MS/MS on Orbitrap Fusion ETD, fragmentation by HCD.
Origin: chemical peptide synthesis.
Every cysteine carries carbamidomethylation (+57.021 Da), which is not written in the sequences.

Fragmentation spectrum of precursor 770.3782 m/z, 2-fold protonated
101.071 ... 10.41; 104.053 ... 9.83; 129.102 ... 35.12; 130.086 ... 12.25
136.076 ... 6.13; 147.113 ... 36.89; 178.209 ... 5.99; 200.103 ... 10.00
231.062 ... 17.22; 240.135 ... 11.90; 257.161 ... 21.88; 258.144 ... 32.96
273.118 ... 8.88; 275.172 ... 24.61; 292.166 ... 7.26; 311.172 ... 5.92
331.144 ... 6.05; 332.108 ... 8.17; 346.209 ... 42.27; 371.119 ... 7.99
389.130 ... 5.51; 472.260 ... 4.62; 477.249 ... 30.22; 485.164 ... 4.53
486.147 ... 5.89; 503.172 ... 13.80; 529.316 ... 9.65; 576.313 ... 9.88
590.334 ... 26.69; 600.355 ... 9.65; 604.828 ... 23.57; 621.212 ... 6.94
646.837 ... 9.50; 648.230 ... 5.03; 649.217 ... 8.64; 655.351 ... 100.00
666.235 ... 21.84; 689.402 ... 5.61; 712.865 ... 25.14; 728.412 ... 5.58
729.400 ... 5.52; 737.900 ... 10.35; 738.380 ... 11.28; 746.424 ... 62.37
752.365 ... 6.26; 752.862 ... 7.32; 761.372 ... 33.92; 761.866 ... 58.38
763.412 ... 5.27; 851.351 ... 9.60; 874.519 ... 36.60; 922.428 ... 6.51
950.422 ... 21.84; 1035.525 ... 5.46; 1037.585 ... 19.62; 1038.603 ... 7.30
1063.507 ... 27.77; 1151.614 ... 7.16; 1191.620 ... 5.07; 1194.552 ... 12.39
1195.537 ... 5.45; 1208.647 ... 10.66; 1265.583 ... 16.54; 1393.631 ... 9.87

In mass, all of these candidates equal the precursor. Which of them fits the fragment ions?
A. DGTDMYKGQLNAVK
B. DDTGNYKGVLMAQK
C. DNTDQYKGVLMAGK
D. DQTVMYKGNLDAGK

Select B (DDTGNYKGVLMAQK). Matched ions (b and y): 7 for A, 26 for B, 5 for C and 5 for D.

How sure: secure
Annotated peaks: 101.071 is immonium Q | 104.053 is immonium M | 129.102 is y_1-H2O | 130.086 is y_1-NH3 | 136.076 is immonium Y | 147.113 is y_1 | 200.103 is internal AQ | 231.062 is b_2 | 257.161 is y_2-H2O | 258.144 is y_2-NH3 | 273.118 is internal TGN | 275.172 is y_2 | 292.166 is internal YK | 331.144 is internal MAQ | 332.108 is b_3 | 346.209 is y_3 | 371.119 is b_4-H2O | 389.130 is b_4 | 477.249 is y_4 | 485.164 is b_5-H2O | 486.147 is b_5-NH3 | 503.172 is b_5 | 576.313 is y_10++ | 590.334 is y_5 | 604.828 is y_11++ | 646.837 is y_12-NH3++ | 648.230 is b_6-H2O | 649.217 is b_6-NH3 | 655.351 is y_12++ | 666.235 is b_6 | 689.402 is y_6 | 712.865 is y_13++ | 729.400 is y_7-NH3 | 746.424 is y_7 | 761.372 is precursor-H2O++ | 761.866 is precursor-NH3++ | 851.351 is b_8 | 874.519 is y_8 | 922.428 is a_9 | 950.422 is b_9 | 1035.525 is a_10 | 1037.585 is y_9 | 1038.603 is y_9 isotope | 1063.507 is b_10 | 1151.614 is y_10 | 1191.620 is y_11-NH3 | 1194.552 is b_11 | 1195.537 is b_11 isotope | 1208.647 is y_11 | 1265.583 is b_12 | 1393.631 is b_13